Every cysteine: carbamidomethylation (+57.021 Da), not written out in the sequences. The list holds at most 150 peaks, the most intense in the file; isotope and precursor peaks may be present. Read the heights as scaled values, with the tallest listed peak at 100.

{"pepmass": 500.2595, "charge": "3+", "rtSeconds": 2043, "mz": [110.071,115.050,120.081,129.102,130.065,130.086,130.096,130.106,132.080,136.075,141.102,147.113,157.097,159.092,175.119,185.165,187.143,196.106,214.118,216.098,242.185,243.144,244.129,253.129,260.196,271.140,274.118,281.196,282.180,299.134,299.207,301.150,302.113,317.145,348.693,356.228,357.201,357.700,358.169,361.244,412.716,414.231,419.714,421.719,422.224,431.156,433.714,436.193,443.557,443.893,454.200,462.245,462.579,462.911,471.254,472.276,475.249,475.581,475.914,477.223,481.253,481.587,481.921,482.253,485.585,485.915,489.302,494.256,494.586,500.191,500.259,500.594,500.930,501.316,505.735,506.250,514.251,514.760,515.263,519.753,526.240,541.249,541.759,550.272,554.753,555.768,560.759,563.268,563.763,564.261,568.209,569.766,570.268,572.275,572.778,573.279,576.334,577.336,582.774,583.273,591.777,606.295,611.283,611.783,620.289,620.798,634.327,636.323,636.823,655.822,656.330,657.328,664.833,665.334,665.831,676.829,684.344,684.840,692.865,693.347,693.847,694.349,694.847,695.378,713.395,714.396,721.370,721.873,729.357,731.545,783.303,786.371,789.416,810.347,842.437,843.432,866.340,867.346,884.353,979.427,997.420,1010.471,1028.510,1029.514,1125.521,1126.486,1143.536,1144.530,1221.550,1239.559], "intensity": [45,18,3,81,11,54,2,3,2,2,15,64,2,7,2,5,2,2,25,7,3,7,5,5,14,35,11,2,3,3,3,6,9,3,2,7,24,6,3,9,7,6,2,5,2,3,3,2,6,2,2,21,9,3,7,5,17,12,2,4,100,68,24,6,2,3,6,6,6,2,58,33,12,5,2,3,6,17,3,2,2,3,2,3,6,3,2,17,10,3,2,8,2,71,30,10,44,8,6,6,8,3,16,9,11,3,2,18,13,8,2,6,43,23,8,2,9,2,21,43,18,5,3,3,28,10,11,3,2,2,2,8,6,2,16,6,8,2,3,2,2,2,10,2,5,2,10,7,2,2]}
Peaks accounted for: 110.071 [imm. H], 129.102 [y1-H2O], 130.086 [y1-NH3], 147.113 [y1], 159.092 [imm. W], 216.098 [int. SQ], 242.185 [y2-H2O], 260.196 [y2], 274.118 [int. DW-CO], 299.134 [int. SQT-H2O], 302.113 [int. DW], 317.145 [int. SQT], 356.228 [b2], 357.201 [y6^2+], 357.700 [y6^2+ isotope], 358.169 [int. K(+114.04)D], 361.244 [y3], 412.716 [y7-H2O^2+], 421.719 [y7^2+], 422.224 [y7^2+ isotope], 431.156 [int. DWE], 471.254 [b3], 472.276 [y4-NH3], 489.302 [y4], 494.256 [precursor-H2O^3+], 494.586 [precursor-NH3^3+], 500.259 [precursor^3+], 500.594 [precursor^3+ isotope], 500.930 [precursor^3+ 2nd isotope], 505.735 [b7^2+], 506.250 [y8-NH3^2+], 514.760 [y8^2+], 515.263 [y8^2+ isotope], 560.759 [b8-H2O^2+], 563.268 [y9-H2O^2+], 569.766 [b8^2+], 570.268 [b8^2+ isotope], 572.275 [y9^2+], 572.778 [y9^2+ isotope], 573.279 [y9^2+ 2nd isotope], 576.334 [y5], 577.336 [y5 isotope], 611.283 [b9-H2O^2+], 611.783 [b9-H2O^2+ isotope], 620.289 [b9^2+], 657.328 [b4], 676.829 [b10^2+], 684.344 [y10-H2O^2+], 684.840 [y10-H2O^2+ isotope], 693.347 [y10^2+], 693.847 [y10^2+ isotope], 694.349 [y10^2+ 2nd isotope], 694.847 [y10^2+ 3rd isotope], 695.378 [y6-H2O], 713.395 [y6], 714.396 [y6 isotope], 786.371 [b5], 842.437 [y7], 843.432 [y7 isotope], 1010.471 [b7], 1028.510 [y8], 1029.514 [y8 isotope], 1125.521 [y9-H2O], 1143.536 [y9], 1144.530 [y9 isotope], 1221.550 [b9-H2O], 1239.559 [b9]
Candidate: LK(+114.04)DWEHSQTLK
Conf.: 99%
PTMs: a diglycine remnant of ubiquitin on K2 | Monoisotopic mass: 1497.7576 Da | Mass error: -0.6 ppm | Observed mass: 1497.757 Da | Residues whose order the peaks leave open: none

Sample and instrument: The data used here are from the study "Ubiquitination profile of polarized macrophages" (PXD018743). Species: Mus musculus. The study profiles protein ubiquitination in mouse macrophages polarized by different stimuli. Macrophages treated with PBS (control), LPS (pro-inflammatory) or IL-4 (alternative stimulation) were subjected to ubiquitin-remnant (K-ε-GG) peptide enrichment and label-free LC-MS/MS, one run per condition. Sample conditions: material: macrophages; treatment: lipopolysaccharide; extract: K-ε-GG ubiquitin remnant peptide enrichment. Proteins were subjected to digestion with trypsin. Measured on Q Exactive (HCD).